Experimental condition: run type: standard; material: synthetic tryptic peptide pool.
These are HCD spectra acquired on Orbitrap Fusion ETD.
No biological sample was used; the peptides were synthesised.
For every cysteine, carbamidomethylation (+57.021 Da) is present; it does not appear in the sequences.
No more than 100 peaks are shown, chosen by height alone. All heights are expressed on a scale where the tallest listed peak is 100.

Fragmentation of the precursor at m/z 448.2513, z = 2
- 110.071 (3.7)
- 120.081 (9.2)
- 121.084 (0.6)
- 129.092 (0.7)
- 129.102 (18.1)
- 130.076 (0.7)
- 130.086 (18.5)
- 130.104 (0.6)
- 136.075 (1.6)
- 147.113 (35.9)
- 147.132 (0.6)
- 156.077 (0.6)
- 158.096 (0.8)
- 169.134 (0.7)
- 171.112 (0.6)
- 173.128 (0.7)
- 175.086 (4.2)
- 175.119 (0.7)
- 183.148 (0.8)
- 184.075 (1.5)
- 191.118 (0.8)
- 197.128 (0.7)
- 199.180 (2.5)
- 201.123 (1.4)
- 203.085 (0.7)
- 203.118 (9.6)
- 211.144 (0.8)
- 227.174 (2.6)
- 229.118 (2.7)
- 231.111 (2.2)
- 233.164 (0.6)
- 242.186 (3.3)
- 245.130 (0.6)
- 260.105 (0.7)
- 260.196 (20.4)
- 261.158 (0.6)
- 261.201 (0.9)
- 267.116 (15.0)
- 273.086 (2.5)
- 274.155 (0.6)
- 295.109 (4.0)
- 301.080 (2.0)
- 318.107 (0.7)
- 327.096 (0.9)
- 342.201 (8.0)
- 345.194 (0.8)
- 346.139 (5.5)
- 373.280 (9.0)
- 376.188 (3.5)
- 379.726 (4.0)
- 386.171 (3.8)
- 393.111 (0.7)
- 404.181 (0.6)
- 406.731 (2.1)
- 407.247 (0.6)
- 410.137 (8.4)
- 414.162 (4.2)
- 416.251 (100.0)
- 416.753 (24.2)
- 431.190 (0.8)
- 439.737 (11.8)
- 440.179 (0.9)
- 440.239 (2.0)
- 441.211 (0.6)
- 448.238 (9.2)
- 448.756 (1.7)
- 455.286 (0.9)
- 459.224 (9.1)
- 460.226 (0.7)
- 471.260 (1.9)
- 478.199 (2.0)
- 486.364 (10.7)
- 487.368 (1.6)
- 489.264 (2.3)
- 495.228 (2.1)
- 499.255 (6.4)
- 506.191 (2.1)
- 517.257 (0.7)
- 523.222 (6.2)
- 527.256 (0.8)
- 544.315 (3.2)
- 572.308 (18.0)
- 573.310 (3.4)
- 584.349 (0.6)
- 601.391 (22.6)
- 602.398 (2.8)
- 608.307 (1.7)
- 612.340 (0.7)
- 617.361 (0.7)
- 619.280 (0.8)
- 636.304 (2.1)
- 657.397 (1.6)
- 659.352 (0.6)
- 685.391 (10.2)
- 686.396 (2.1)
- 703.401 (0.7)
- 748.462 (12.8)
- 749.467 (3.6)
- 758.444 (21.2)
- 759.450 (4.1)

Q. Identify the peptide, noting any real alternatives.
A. M[+15.9949]FDLLLK (secure)

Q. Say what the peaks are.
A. 147.113 = y1+, 260.196 = y2+, 373.280 = y3+, 486.364 = y4+, 601.391 = y5+, 748.462 = y6+, 295.109 = b2+, 410.137 = b3+, 523.222 = b4+, 636.304 = b5+, 129.102 = y1-H2O+, 130.086 = y1-NH3+, 242.186 = y2-H2O+, 231.111 = b2-CH4SO+, 346.139 = b3-CH4SO+, 459.224 = b4-CH4SO+, 572.308 = b5-CH4SO+, 685.391 = b6-CH4SO+, 267.116 = a2+, 495.228 = a4+, 608.307 = a5+, 416.251 = precursor-CH4SO++, 439.737 = precursor-NH3++, 199.180 = int. LL-CO, 201.123 = int. DL-CO, 227.174 = int. LL, 229.118 = int. DL, 342.201 = int. DLL, 376.188 = int. FDL, 455.286 = int. DLLL, 489.264 = int. FDLL, 120.081 = immonium F, 121.084 = immonium F 13C, 130.104 = y1-H2O+ 13C, 261.201 = y2+ 13C, 416.753 = precursor-CH4SO++ 13C, 440.239 = precursor-NH3++ 13C, 460.226 = b4-CH4SO+ 13C, 487.368 = y4+ 13C, 573.310 = b5-CH4SO+ 13C, 602.398 = y5+ 13C, 686.396 = b6-CH4SO+ 13C, 749.467 = y6+ 13C

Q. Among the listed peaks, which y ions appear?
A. y1, y2, y3, y4, y5 and y6.

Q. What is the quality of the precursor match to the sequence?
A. Theory gives m/z 448.2515; the error is then -0.5 ppm.